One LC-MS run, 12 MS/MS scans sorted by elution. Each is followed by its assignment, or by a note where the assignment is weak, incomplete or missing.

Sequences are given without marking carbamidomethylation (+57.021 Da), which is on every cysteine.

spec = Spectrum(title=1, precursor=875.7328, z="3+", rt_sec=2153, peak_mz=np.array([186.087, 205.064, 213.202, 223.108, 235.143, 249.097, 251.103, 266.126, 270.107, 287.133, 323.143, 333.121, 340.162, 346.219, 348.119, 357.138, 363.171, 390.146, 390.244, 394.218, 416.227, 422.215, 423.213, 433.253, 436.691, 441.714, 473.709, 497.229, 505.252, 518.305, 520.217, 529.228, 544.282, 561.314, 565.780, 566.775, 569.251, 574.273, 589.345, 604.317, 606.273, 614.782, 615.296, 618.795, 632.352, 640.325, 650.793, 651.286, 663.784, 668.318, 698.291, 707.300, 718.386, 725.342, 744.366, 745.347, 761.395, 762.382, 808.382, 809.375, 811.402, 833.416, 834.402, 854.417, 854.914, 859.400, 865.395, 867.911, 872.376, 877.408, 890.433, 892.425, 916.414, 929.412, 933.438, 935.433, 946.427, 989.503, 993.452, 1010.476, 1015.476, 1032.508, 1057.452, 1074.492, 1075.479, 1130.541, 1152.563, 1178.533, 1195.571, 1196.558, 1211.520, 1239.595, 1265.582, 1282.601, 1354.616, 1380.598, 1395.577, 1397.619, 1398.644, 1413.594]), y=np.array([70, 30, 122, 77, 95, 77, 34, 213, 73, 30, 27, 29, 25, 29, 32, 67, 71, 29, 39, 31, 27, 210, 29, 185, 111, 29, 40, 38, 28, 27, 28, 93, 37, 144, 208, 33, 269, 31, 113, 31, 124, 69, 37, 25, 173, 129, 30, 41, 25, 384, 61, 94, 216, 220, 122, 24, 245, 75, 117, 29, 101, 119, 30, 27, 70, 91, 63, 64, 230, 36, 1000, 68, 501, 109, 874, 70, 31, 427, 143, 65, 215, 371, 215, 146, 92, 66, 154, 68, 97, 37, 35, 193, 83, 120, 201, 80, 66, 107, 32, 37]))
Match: no peptide assigned
Precursor neutral mass: 2624.177 Da

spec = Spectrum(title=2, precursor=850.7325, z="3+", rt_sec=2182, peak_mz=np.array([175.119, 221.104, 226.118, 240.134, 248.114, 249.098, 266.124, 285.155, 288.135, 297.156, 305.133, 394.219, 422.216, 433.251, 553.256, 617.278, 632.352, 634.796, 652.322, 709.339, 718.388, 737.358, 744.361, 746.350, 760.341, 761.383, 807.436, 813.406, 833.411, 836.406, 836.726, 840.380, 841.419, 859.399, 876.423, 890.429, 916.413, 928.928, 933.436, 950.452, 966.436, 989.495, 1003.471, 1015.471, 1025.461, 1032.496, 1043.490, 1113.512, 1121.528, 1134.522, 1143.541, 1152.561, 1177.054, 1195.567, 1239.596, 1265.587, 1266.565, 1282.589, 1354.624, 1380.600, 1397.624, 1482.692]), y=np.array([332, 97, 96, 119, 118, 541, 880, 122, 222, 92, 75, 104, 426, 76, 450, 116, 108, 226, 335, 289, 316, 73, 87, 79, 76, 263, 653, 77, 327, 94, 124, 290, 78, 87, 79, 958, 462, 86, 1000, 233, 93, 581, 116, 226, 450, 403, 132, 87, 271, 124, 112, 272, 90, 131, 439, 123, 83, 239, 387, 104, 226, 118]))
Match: HQGVMVGMGQKDSYVGDEAQSK[Carbamyl]R (85%); or other (15%)
Chemical formula: C104H168N34O37S2; Calculated monoisotopic mass: 2549.1751 Da; Precursor neutral mass: 2549.176 Da
Marked peaks:
- 175.119: y(1)
- 433.251: y(3)
- 632.352: y(5)
- 761.383: y(6)
- 876.423: y(7)
- 933.436: y(8)
- 1032.496: y(9)
- 1195.567: y(10)
- 1282.589: y(11)
- 1397.624: y(12)
- 266.124: b(2)
- 422.216: b(4)
- 553.256: b(5)
- 652.322: b(6)
- 709.339: b(7)
- 840.380: b(8)
- 1025.461: b(10)
- 634.796: b(12)++
- 744.361: y(6)-NH3
- 859.399: y(7)-NH3
- 916.413: y(8)-NH3
- 1015.471: y(9)-NH3
- 1265.587: y(11)-NH3
- 1380.600: y(12)-NH3
- 1134.522: y(21)-NH3++
- 248.114: b(2)-H2O
- 249.098: b(2)-NH3
- 305.133: b(3)-H2O
- 394.219: a(4)
- 285.155: internal-QGV
- 288.135: internal-GVM

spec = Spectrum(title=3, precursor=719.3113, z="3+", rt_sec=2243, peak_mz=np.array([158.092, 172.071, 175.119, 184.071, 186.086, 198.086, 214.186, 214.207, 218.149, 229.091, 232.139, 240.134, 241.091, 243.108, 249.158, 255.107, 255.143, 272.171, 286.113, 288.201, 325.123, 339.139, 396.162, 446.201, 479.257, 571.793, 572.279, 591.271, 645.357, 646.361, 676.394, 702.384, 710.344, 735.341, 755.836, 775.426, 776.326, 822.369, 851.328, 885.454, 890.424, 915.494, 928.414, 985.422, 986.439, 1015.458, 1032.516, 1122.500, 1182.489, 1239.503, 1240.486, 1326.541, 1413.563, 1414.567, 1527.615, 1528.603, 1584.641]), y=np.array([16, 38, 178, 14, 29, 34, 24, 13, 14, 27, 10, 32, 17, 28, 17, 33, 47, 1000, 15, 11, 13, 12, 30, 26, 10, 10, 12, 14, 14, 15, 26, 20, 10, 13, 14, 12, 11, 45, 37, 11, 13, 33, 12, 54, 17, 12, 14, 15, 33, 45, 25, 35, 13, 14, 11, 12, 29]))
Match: AGGGGGGGSSGPSFHYSYQGDPR with an M+1 precursor (99%)
Chemical formula: C91H127N29O33; Calculated monoisotopic mass: 2153.9151 Da; Precursor neutral mass: 2154.912 Da (M+1 peak)
Marked peaks:
- 175.119: y(1)
- 272.171: y(2)
- 572.279: y(5)
- 735.341: y(6)
- 822.369: y(7)
- 1122.500: y(9)
- 755.836: y(13)++
- 186.086: b(3)
- 243.108: b(4)
- 255.143: y(2)-NH3
- 339.139: b(6)-H2O
- 396.162: b(7)-H2O
- 158.092: a(3)
- 172.071: internal-GGG
- 229.091: internal-GGGG

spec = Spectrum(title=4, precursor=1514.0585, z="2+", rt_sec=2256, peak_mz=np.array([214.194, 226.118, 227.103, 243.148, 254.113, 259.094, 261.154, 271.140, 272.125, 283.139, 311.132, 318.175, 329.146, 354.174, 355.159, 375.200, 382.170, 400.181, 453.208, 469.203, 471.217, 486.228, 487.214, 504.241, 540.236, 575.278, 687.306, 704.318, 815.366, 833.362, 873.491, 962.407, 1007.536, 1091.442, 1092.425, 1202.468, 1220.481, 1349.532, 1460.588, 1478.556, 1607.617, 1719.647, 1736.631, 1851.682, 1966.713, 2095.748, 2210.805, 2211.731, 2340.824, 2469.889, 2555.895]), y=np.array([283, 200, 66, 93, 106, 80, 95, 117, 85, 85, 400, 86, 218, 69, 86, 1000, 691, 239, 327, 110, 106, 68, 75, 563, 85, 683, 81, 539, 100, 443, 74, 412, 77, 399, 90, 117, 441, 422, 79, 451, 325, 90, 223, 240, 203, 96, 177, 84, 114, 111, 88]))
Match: EAAGAASEEDEDDEEEEEEEEEAEGGNK with an M+1 precursor (99%)
Chemical formula: C116H172N30O65; Calculated monoisotopic mass: 3025.1076 Da; Precursor neutral mass: 3026.102 Da (M+1 peak)
Marked peaks:
- 261.154: y(2)
- 318.175: y(3)
- 375.200: y(4)
- 504.241: y(5)
- 575.278: y(6)
- 704.318: y(7)
- 833.362: y(8)
- 962.407: y(9)
- 1091.442: y(10)
- 1220.481: y(11)
- 1349.532: y(12)
- 1478.556: y(13)
- 1607.617: y(14)
- 1736.631: y(15)
- 1851.682: y(16)
- 1966.713: y(17)
- 2095.748: y(18)
- 2210.805: y(19)
- 2555.895: y(22)
- 272.125: b(3)
- 329.146: b(4)
- 400.181: b(5)
- 471.217: b(6)
- 687.306: b(8)
- 486.228: y(5)-H2O
- 487.214: y(5)-NH3
- 815.366: y(8)-H2O
- 1202.468: y(11)-H2O
- 1460.588: y(13)-H2O
- 1719.647: y(15)-NH3
- 254.113: b(3)-H2O
- 311.132: b(4)-H2O
- 382.170: b(5)-H2O
- 453.208: b(6)-H2O
- 540.236: b(7)-H2O
- 259.094: internal-EE
- 271.140: internal-AAGA

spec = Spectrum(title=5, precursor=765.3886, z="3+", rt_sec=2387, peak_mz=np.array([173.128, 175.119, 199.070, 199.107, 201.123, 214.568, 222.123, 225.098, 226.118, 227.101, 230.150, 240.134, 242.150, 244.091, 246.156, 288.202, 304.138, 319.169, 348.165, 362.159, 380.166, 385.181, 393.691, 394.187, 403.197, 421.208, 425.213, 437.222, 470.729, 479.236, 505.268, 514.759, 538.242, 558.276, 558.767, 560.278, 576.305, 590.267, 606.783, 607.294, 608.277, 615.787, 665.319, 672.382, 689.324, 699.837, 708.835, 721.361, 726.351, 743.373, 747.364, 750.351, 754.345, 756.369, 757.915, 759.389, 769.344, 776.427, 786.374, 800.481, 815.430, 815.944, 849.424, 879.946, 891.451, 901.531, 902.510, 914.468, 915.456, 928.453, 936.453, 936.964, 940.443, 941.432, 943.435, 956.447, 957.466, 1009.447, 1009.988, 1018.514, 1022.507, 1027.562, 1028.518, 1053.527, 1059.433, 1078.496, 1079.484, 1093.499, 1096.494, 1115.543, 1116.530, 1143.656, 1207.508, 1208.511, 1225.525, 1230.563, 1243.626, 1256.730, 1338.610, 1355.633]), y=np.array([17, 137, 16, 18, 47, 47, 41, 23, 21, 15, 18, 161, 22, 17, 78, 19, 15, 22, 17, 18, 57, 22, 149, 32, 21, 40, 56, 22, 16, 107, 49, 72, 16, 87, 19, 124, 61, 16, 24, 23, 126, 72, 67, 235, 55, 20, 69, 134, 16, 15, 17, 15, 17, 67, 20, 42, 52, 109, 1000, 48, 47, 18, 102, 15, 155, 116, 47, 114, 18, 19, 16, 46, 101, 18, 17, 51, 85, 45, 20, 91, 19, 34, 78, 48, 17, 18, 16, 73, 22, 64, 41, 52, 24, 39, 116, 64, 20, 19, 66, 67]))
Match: EKYNEDEELNKTKPLWTR with an M+1 precursor (99%)
Chemical formula: C101H157N27O34; Calculated monoisotopic mass: 2292.1386 Da; Precursor neutral mass: 2293.144 Da (M+1 peak)
Marked peaks:
- 175.119: y(1)
- 672.382: y(5)
- 800.481: y(6)
- 901.531: y(7)
- 1143.656: y(9)
- 1256.730: y(10)
- 757.915: y(12)++
- 815.430: y(13)++
- 879.946: y(14)++
- 936.964: y(15)++
- 1018.514: y(16)++
- 421.208: b(3)
- 928.453: y(15)-NH3++
- 1009.988: y(16)-NH3++
- 240.134: b(2)-H2O
- 403.197: b(3)-H2O
- 230.150: a(2)
- 759.389: prec-NH3+++

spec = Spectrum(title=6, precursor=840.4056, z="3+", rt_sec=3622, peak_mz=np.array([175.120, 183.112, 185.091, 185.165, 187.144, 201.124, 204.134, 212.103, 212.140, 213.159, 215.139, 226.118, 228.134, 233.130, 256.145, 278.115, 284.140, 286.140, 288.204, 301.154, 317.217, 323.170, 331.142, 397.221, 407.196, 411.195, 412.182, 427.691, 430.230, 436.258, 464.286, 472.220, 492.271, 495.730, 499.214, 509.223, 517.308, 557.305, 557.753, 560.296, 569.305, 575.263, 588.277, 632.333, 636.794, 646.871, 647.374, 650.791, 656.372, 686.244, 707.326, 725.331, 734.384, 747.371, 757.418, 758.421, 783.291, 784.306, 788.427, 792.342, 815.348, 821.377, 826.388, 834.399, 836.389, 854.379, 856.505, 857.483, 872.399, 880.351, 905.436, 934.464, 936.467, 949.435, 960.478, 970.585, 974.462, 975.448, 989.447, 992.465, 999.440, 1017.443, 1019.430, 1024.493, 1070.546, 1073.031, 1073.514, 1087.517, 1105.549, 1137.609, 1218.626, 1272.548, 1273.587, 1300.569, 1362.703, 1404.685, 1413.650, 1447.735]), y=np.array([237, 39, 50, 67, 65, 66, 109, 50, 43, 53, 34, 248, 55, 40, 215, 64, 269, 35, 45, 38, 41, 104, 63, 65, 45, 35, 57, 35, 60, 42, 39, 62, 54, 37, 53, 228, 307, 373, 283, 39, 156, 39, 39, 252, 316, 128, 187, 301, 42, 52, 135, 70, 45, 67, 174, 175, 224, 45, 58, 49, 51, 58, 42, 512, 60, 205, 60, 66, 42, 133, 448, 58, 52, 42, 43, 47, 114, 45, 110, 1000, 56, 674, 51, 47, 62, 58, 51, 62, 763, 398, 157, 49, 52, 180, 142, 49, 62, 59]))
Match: TTTFHHEYPWILSASDDQTIR with an M+1 precursor (99%)
Chemical formula: C113H164N30O36; Calculated monoisotopic mass: 2517.1925 Da; Precursor neutral mass: 2518.195 Da (M+1 peak)
Marked peaks:
- 175.120: y(1)
- 288.204: y(2)
- 517.308: y(4)
- 632.333: y(5)
- 747.371: y(6)
- 834.399: y(7)
- 905.436: y(8)
- 992.465: y(9)
- 1105.549: y(10)
- 1218.626: y(11)
- 1404.685: y(12)
- 588.277: b(5)
- 725.331: b(6)
- 854.379: b(7)
- 427.691: b(7)++
- 1017.443: b(8)
- 509.223: b(8)++
- 557.753: b(9)++
- 1300.569: b(10)
- 650.791: b(10)++
- 1413.650: b(11)
- 707.326: b(11)++
- 974.462: y(9)-H2O
- 975.448: y(9)-NH3
- 1087.517: y(10)-H2O
- 185.091: b(2)-H2O
- 286.140: b(3)-H2O
- 999.440: b(8)-H2O
- 826.388: a(7)
- 989.447: a(8)
- 183.112: internal-LS-H2O
- 187.144: internal-TI-CO
- 201.124: internal-LS
- 215.139: internal-TI
- 256.145: internal-PW-CO
- 284.140: internal-PW
- 397.221: internal-PWI

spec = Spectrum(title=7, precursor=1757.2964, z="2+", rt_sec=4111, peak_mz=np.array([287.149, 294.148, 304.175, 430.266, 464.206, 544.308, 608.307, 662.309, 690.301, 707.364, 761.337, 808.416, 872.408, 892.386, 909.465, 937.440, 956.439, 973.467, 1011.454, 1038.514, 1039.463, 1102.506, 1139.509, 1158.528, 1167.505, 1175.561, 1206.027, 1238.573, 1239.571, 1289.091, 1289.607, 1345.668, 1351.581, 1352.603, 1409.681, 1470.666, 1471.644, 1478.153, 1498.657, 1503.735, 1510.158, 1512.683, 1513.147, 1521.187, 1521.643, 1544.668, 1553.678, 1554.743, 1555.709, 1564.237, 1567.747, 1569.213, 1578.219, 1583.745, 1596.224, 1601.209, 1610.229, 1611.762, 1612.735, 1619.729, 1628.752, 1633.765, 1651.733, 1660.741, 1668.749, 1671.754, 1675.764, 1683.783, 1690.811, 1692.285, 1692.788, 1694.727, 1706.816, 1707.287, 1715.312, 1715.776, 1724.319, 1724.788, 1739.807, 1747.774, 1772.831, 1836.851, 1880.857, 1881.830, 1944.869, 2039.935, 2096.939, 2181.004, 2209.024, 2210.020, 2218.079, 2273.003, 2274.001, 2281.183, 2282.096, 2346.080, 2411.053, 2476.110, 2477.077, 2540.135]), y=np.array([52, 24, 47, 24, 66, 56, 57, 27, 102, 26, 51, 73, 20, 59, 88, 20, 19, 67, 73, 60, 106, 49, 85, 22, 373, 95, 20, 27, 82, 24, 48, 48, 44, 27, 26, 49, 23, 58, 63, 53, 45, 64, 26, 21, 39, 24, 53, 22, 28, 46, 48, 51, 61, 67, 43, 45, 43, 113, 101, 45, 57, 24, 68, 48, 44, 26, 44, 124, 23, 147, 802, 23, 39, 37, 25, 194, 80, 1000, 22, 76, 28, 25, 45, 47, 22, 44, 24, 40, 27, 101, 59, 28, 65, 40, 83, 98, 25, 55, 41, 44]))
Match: FRCPESMFQ[Deamidated]PSFLGMESAGIHETTYNSIM[Oxidation]K with an M+1 precursor (90%)
Chemical formula: C153H230N38O49S4; Calculated monoisotopic mass: 3511.5557 Da; Precursor neutral mass: 3512.578 Da (M+1 peak)
Marked peaks:
- 294.148: y(2)
- 608.307: y(5)
- 872.408: y(7)
- 973.467: y(8)
- 1102.506: y(9)
- 1239.571: y(10)
- 1409.681: y(12)
- 1567.747: y(14)
- 304.175: b(2)
- 464.206: b(3)
- 690.301: b(5)
- 1628.752: b(13)
- 2274.001: b(20)
- 2411.053: b(21)
- 1206.027: b(21)++
- 2540.135: b(22)
- 1510.158: b(26)++
- 1553.678: b(27)++
- 1610.229: b(28)++
- 430.266: y(4)-CH4SO
- 544.308: y(5)-CH4SO
- 808.416: y(7)-CH4SO
- 909.465: y(8)-CH4SO
- 956.439: y(8)-NH3
- 1038.514: y(9)-CH4SO
- 1345.668: y(12)-CH4SO
- 1503.735: y(14)-CH4SO
- 1596.224: y(28)-H2O++
- 287.149: b(2)-NH3
- 1668.749: b(14)-NH3
- 1544.668: b(27)-H2O++
- 1601.209: b(28)-H2O++
- 662.309: a(5)
- 1724.788: prec-CH4SO++
- 1747.774: prec-H2O++

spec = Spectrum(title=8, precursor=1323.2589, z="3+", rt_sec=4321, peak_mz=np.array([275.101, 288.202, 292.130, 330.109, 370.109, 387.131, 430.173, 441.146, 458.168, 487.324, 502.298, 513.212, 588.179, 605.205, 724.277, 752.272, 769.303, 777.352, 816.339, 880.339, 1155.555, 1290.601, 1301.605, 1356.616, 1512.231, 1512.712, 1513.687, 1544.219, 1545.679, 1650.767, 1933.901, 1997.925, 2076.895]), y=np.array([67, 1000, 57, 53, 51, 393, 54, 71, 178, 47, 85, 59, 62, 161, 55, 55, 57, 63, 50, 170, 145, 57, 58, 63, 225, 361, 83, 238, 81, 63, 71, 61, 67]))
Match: CPESMFQPSFLGM[Oxidation]ESAGIHETTYNSIMKCDVDIR with an M+1 precursor (75%); or CPESMFQPSFLGMESAGIHETTYNSIM[Oxidation]KCDVDIR with an M+1 precursor (10%); or other (15%)
Positional isomers that this scan does not fully resolve.
Precursor neutral mass: 3966.755 Da (M+1 peak)
Marked peaks for the first candidate:
- 288.202: y(2)
- 502.298: y(4)
- 777.352: y(6)
- 1513.687: y(12)
- 1155.555: y(20)++
- 1544.219: y(27)++
- 387.131: b(3)
- 605.205: b(5)
- 752.272: b(6)
- 880.339: b(7)
- 724.277: a(6)

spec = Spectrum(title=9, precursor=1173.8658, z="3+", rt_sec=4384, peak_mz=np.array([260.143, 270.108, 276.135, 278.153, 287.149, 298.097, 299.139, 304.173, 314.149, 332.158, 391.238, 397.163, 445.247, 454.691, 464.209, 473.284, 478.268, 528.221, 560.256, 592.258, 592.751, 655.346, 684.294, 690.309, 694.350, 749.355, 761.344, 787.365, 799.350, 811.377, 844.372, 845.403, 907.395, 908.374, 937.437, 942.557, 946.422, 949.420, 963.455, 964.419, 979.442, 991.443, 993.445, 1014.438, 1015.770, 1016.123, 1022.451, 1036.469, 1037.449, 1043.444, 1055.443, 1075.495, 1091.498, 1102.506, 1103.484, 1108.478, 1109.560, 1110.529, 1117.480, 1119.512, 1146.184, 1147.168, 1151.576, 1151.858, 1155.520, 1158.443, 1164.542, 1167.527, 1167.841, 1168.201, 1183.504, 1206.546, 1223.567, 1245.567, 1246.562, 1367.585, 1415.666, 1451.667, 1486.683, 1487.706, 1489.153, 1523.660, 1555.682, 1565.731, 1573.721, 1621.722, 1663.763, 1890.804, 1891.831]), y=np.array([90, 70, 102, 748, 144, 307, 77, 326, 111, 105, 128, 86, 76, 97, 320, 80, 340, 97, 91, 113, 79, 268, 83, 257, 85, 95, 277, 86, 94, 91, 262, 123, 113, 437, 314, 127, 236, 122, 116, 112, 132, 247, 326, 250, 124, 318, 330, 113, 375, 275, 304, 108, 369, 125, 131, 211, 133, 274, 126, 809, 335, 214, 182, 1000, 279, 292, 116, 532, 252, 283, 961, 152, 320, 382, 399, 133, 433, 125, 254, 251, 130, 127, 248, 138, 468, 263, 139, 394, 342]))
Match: FRCPEAM[Oxidation]FQPSFLGMESAGIHETTYHSIMK with an M+1 precursor (40%); or other (60%)
Precursor neutral mass: 3518.576 Da (M+1 peak)
Marked peaks:
- 278.153: y(2)
- 391.238: y(3)
- 478.268: y(4)
- 1487.706: y(13)
- 1891.831: y(17)
- 946.422: y(17)++
- 304.173: b(2)
- 464.209: b(3)
- 690.309: b(5)
- 761.344: b(6)
- 908.374: b(7)
- 454.691: b(7)++
- 1055.443: b(8)
- 528.221: b(8)++
- 1183.504: b(9)
- 592.258: b(9)++
- 1367.585: b(11)
- 684.294: b(11)++
- 260.143: y(2)-H2O
- 963.455: y(8)-NH3
- 1091.498: y(9)-H2O
- 937.437: y(17)-H2O++
- 1223.567: y(22)-H2O++
- 287.149: b(2)-NH3
- 844.372: b(7)-CH4SO
- 991.443: b(8)-CH4SO
- 1037.449: b(8)-H2O
- 964.419: b(16)-NH3++
- 1043.444: b(18)-NH3++
- 1555.682: b(27)-H2O++
- 1167.527: prec-H2O+++
- 1167.841: prec-NH3+++
- 276.135: internal-FQ
- 314.149: internal-PSF-H2O
- 332.158: internal-PSF
- 445.247: internal-PSFL

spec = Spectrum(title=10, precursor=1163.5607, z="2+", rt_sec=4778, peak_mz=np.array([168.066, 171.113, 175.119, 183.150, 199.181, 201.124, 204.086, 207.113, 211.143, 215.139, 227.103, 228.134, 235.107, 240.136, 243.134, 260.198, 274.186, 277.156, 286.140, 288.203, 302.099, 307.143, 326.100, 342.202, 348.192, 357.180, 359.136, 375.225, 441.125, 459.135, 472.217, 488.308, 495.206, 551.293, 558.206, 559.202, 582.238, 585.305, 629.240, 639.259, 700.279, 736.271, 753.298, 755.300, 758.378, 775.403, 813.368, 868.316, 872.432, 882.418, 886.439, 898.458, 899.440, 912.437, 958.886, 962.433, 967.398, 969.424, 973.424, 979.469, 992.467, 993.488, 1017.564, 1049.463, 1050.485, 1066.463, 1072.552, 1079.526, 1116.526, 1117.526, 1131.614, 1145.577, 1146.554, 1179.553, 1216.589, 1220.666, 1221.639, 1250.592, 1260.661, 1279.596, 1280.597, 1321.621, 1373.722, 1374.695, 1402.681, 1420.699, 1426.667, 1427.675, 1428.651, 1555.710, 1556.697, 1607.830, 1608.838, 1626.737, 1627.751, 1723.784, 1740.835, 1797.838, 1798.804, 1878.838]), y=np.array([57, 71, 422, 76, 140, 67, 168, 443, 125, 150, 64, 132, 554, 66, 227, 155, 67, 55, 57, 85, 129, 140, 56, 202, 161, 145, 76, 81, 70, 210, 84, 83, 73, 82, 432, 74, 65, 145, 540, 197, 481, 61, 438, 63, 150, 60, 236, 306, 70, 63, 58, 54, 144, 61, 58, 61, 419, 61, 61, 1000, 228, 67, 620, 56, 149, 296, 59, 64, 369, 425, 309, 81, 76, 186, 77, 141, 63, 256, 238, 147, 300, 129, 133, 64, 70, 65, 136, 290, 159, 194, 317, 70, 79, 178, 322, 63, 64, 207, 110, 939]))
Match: LIDWGLAEFYHPAMEYNVR with an M+2 precursor (99%)
Chemical formula: C109H154N26O29S; Calculated monoisotopic mass: 2323.1096 Da; Precursor neutral mass: 2325.107 Da (M+2 peak)
Marked peaks:
- 175.119: y(1)
- 274.186: y(2)
- 551.293: y(4)
- 882.418: y(7)
- 979.469: y(8)
- 1116.526: y(9)
- 1279.596: y(10)
- 1426.667: y(11)
- 1555.710: y(12)
- 1626.737: y(13)
- 1049.463: y(17)++
- 342.202: b(3)
- 585.305: b(5)
- 898.458: b(8)
- 962.433: y(8)-NH3
- 199.181: a(2)
- 1117.526: y(9) 13C
- 1280.597: y(10) 13C
- 1427.675: y(11) 13C
- 1627.751: y(13) 13C

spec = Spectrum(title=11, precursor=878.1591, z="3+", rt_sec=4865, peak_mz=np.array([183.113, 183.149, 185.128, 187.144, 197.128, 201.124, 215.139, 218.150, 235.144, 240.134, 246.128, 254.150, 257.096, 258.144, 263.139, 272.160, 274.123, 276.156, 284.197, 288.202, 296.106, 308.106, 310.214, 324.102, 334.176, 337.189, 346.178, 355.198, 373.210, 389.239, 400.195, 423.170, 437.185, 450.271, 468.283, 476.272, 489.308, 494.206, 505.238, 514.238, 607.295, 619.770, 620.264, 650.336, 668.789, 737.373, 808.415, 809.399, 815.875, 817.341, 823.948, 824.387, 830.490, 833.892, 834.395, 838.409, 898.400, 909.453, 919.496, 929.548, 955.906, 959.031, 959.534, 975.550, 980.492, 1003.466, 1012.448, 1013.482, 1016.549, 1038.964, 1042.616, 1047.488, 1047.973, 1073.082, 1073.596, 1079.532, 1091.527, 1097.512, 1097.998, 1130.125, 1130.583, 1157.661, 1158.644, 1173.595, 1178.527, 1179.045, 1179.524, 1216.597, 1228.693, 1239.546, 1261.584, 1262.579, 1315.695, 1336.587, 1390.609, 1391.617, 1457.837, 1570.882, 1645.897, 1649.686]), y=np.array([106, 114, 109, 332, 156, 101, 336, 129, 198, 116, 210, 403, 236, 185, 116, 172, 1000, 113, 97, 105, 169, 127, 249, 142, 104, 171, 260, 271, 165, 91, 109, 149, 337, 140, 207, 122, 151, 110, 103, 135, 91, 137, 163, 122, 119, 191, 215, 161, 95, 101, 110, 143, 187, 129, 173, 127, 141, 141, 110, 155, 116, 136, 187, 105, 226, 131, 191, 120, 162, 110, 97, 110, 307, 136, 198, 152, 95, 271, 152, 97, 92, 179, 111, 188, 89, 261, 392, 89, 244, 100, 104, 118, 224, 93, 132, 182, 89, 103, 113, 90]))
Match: GTLTLIDTGIGMTKADLVNNLGTIAK with an M+2 precursor (99%)
Chemical formula: C114H200N30O38S; Calculated monoisotopic mass: 2629.4361 Da; Precursor neutral mass: 2631.455 Da (M+2 peak)
Marked peaks:
- 218.150: y(2)
- 489.308: y(5)
- 929.548: y(9)
- 1042.616: y(10)
- 1157.661: y(11)
- 1228.693: y(12)
- 1457.837: y(14)
- 1645.897: y(16)
- 959.031: y(19)++
- 1016.549: y(20)++
- 1073.082: y(21)++
- 272.160: b(3)
- 373.210: b(4)
- 1173.595: b(12)
- 201.124: y(2)-NH3
- 1570.882: y(15)-H2O
- 254.150: b(3)-H2O
- 355.198: b(4)-H2O
- 468.283: b(5)-H2O
- 959.534: y(19)++ 13C

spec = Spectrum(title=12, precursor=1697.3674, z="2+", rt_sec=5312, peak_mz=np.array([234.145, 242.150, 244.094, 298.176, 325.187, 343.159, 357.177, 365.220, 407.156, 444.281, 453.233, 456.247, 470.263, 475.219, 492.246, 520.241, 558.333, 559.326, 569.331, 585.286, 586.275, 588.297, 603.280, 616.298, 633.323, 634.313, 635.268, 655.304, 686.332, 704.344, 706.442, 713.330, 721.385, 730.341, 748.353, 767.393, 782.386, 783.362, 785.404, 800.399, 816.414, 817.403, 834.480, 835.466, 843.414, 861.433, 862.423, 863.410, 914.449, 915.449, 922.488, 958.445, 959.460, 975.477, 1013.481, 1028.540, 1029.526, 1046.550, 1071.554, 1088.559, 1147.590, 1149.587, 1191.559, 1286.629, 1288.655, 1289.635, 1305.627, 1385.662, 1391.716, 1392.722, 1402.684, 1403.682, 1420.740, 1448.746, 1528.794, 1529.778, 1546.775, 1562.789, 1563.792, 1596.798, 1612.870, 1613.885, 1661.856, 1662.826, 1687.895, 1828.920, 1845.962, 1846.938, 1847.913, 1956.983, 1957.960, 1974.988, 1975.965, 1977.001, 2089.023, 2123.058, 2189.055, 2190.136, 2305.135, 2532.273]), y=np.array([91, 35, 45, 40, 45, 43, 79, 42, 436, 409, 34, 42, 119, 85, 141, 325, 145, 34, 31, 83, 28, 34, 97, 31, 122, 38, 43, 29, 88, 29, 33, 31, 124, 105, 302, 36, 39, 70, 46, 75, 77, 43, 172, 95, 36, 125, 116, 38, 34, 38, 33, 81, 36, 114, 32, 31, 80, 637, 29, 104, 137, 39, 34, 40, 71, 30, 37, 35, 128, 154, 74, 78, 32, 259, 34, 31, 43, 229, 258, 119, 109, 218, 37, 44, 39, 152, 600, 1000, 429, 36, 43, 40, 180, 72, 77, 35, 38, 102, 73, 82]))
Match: YDQIIDINLDTLEPSVN[Deamidated]GPFTPDLYNPISK with an M+1 precursor (90%)
Chemical formula: C154H234N34O52; Calculated monoisotopic mass: 3391.6711 Da; Precursor neutral mass: 3392.720 Da (M+1 peak)
Marked peaks:
- 234.145: y(2)
- 444.281: y(4)
- 558.333: y(5)
- 721.385: y(6)
- 834.480: y(7)
- 1046.550: y(9)
- 1147.590: y(10)
- 1391.716: y(12)
- 1448.746: y(13)
- 1563.792: y(14)
- 1662.826: y(15)
- 1846.938: y(17)
- 1975.965: y(18)
- 2089.023: y(19)
- 2190.136: y(20)
- 2305.135: y(21)
- 2532.273: y(23)
- 407.156: b(3)
- 520.241: b(4)
- 633.323: b(5)
- 748.353: b(6)
- 861.433: b(7)
- 975.477: b(8)
- 1088.559: b(9)
- 1546.775: b(13)
- 1028.540: y(9)-H2O
- 1029.526: y(9)-NH3
- 1828.920: y(17)-H2O
- 915.449: y(17)-NH3++
- 1957.960: y(18)-H2O
- 616.298: b(5)-NH3
- 730.341: b(6)-H2O
- 843.414: b(7)-H2O
- 958.445: b(8)-NH3
- 1071.554: b(9)-NH3
- 1286.629: b(11)-H2O
- 492.246: a(4)
- 242.150: internal-QI
- 244.094: internal-DQ
- 298.176: internal-PIS
- 325.187: internal-NPI
- 343.159: internal-DIN
- 357.177: internal-DQI
- 456.247: internal-IDIN
- 470.263: internal-DQII
- 603.280: internal-PDLYN
- 1392.722: y(12) 13C

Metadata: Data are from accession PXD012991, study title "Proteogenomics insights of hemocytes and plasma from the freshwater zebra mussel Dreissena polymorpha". The sample is from Dreissena polymorpha. Cleaved with trypsin. Acquisition instrument: Q Exactive.